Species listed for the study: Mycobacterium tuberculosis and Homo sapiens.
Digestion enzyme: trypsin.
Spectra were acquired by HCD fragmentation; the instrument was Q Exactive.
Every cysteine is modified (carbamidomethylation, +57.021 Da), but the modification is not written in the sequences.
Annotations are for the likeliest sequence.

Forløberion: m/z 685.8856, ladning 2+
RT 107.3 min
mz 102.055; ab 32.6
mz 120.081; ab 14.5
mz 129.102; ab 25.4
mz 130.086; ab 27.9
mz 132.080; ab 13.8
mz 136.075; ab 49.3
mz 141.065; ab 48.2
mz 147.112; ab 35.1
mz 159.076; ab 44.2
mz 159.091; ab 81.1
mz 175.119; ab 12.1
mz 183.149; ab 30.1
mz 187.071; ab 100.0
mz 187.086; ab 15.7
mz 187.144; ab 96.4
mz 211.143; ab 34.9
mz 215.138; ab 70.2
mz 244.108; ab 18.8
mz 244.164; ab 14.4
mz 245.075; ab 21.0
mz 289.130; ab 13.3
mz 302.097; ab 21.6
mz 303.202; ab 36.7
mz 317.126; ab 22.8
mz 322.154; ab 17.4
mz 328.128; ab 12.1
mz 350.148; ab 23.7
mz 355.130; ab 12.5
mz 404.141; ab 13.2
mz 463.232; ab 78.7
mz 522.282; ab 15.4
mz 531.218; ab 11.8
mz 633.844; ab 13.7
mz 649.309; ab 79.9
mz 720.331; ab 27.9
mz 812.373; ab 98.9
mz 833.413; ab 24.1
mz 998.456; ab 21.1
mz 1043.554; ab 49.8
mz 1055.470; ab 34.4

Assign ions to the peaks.
y1+ at 147.112, y2+ at 244.164, y6+ at 720.331, y7+ at 833.413, y9+ at 1043.554, y9++ at 522.282, b2+ at 215.138, y1-H2O+ at 129.102, y1-NH3+ at 130.086, a2+ at 187.144

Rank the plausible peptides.
TIIPLISQCTPK
Posterior probability: 0.99
Likely interfering peptide: ADEGWYWCGVK [z=2] - b2+ at 187.071, y3+ at 303.202, y4+ at 463.232, y5+ at 649.309, y6+ at 812.373, y7+ at 998.456, y8+ at 1055.470